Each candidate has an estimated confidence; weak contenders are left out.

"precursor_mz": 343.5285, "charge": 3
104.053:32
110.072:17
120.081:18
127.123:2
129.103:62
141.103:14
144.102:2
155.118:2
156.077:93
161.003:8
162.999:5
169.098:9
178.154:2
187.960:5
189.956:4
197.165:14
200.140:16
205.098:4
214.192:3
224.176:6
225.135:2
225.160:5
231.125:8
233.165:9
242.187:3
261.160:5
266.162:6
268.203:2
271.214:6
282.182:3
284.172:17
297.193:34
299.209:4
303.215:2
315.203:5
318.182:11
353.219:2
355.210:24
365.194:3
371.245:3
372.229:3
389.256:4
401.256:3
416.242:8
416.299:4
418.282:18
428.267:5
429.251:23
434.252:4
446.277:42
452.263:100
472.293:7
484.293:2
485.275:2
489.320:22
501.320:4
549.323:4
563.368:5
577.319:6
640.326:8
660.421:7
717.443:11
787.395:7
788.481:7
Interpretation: KLFGMPAKH
Confidence in the match: very strong
Precursor mass error: -0.0 ppm
Share of listed intensity explained: 71%
Bond coverage: 7 of 8
Observed mass: 1027.564 Da
Stretches of unproven order: K1-L2
Peak labels: 156.077 [y1 +H] | 284.172 [y2 +K] | 355.210 [y3 +A] | 452.263 [y4 +P] | 640.326 [y6 +GM] | 787.395 [y7 +F] | 242.187 [b2 +KL] | 389.256 [b3 +F] | 446.277 [b4 +G] | 577.319 [b5 +M] | 266.162 [y2-H2O] | 434.252 [y4-H2O] | 224.176 [b2-H2O] | 225.160 [b2-NH3] | 371.245 [b3-H2O] | 372.229 [b3-NH3] | 428.267 [b4-H2O] | 429.251 [b4-NH3] | 214.192 [a2] | 418.282 [a4] | 549.323 [a5] | 141.103 [int(PA-CO)] | 169.098 [int(PA)] | 200.140 [int(AK)] | 205.098 [int(FG)] | 233.165 [int(LF-CO)] | 261.160 [int(LF)] | 297.193 [int(PAK)] | 318.182 [int(LFG)] | 104.053 [Imm-M] | 110.072 [Imm-H] | 120.081 [Imm-F]

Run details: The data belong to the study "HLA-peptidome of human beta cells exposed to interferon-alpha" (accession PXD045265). The sample derives from Homo sapiens. Experimental condition: strain: ECN90 beta-cell line; material: pancreatic beta cells; treatment: interferon-alpha; fraction: odd HPLC fractions pool. The spectra come from peptides that were not subjected to protease digestion. Spectra were acquired on Q Exactive HF.